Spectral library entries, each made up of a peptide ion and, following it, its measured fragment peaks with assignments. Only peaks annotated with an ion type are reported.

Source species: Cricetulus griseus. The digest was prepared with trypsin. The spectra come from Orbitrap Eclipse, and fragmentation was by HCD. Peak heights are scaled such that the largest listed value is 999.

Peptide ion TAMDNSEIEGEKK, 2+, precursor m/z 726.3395
129.103	275	y1-H2O
145.097	358	a2
147.113	98	y1
173.092	618	b2
275.208	267	y2
419.160	162	b4
461.272	283	y4
574.774	177	y10²⁺
590.313	160	y5
640.296	999	y11²⁺
675.815	325	y12²⁺
703.397	240	y6
717.328	165	precursor-H2O²⁺
717.835	277	precursor-H2O²⁺ 13C
832.442	186	y7
919.472	280	y8
1033.516	342	y9
1148.543	557	y10
1279.578	258	y11
Match confidence: firm, 99%